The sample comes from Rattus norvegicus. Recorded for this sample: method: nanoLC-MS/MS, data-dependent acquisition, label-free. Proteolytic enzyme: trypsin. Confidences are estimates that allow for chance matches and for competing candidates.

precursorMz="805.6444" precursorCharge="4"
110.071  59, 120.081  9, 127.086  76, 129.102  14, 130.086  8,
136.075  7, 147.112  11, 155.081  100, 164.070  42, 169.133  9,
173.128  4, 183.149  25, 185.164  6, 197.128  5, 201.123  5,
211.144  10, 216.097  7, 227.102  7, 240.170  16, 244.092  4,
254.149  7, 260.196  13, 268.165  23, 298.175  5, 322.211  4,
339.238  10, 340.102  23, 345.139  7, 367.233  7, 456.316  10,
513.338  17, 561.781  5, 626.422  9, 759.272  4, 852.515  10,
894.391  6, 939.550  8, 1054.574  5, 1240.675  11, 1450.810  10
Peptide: GPIVTNEYHC(+57.02)LGC(+57.02)MHPISVDSPELGPVLK
Estimated confidence: 90%
Error: -2.4 ppm
Backbone bonds with an ion: 13 of 28
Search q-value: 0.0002
Matched peaks: 110.071 H immonium, 127.086 a(2), 129.102 y(1)-H2O, 130.086 y(1)-NH3, 136.075 Y immonium, 147.112 y(1), 155.081 b(2), 169.133 int(PV-CO), 173.128 int(VT-CO), 183.149 int(PI-CO), 197.128 int(PV), 201.123 int(VT), 211.144 int(PI), 216.097 int(TN), 227.102 int(PE), 240.170 a(3), 244.092 int(NE), 254.149 int(GPV), 260.196 y(2), 268.165 b(3), 298.175 int(PIS), 339.238 a(4), 345.139 int(TNE), 367.233 b(4), 456.316 y(4), 513.338 y(5), 626.422 y(6), 852.515 y(8), 939.550 y(9), 1054.574 y(10), 1240.675 y(12), 1450.810 y(14)